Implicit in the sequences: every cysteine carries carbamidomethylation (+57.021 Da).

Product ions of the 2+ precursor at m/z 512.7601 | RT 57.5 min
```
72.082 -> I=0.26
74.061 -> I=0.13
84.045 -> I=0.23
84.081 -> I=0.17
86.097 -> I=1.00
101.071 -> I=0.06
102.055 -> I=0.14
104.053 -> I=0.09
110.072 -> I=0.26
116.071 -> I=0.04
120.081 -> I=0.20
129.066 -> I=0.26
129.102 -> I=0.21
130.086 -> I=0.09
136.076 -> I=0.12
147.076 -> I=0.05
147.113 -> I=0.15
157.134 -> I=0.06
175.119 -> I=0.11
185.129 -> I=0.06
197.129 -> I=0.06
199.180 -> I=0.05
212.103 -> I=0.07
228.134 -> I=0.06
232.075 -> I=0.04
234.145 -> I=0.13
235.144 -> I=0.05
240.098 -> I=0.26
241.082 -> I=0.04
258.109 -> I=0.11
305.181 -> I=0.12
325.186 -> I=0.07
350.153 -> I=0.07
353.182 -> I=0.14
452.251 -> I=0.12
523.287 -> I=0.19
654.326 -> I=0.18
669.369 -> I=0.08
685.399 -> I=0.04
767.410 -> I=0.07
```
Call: EQIMAFASK
Match confidence: almost certain, 99%
PTMs: none
Formula: C45H73N11O14S
Calculated monoisotopic mass: 1023.5059 Da
Matched intensity: 67%
Bond coverage: 7 of 8
Source protein: Ubiquinone biosynthesis monooxygenase COQ6, mitochondrial (COQ6, A0A8C4F4T4)
Protein positions: 474-482
Organism: Dicentrarchus labrax
Identified fragments:
84.05 → immonium E-18
84.08 → immonium K-17
86.10 → immonium L/I
101.07 → immonium Q
102.06 → a1
104.05 → immonium M
120.08 → immonium F
129.10 → y1-18
130.09 → y1-17
147.11 → y1
234.15 → y2
240.10 → b2-18
241.08 → b2-17
258.11 → b2
305.18 → y3
350.15 → int. MAF
353.18 → b3-18
452.25 → y4
523.29 → y5
654.33 → y6
767.41 → y7

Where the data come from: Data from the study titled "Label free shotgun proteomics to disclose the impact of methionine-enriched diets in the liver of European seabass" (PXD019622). The sample derives from Dicentrarchus labrax. Sample conditions: material: liver; time: 85 days of feeding. Protein digestion was performed with trypsin. The peptides were measured on Q Exactive.